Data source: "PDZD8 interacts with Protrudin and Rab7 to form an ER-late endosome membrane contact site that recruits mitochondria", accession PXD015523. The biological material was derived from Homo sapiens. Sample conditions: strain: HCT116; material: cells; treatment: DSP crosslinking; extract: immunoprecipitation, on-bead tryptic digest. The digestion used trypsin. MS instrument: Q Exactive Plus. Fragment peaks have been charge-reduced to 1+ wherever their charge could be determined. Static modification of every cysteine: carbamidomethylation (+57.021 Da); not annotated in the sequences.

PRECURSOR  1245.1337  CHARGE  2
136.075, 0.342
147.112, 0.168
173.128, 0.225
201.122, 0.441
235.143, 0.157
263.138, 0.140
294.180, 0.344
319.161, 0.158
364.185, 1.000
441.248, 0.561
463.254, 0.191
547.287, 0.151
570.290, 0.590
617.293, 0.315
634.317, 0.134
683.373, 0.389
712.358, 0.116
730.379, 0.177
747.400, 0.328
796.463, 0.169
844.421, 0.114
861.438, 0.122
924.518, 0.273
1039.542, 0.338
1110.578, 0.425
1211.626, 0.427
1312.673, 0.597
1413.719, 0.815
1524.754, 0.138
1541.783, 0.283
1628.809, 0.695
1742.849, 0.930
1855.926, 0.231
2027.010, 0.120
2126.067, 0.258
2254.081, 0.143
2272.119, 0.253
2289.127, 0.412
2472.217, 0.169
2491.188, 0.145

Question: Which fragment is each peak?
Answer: y1 +K = 147.112, y2 +F = 294.180, y3 +F = 441.248, y4 +E = 570.290, y5 +L = 683.373, y6 +L = 796.463, y7 +Q = 924.518, y8 +D = 1039.542, y9 +A = 1110.578, y10 +T = 1211.626, y11 +T = 1312.673, y12 +T = 1413.719, y13 +Q = 1541.783, y14 +S = 1628.809, y15 +N = 1742.849, y16 +L = 1855.926, y18 +GN = 2027.010, y19 +V = 2126.067, y20 +Y = 2289.127, b2 +TV = 201.122, b3 +Y = 364.185, b4 +V = 463.254, b6 +GN = 634.317, b7 +L = 747.400, b8 +N = 861.438, y13-NH3 = 1524.754, y20-NH3 = 2272.119, b6-NH3 = 617.293, b7-NH3 = 730.379, b8-NH3 = 844.421, a2 = 173.128, int. VY-CO = 235.143, int. VY = 263.138, immonium Y = 136.075

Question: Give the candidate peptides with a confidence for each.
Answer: TVYVGNLNSQTTTADQLLEFFK
P(correct): 0.99
Competing matches: -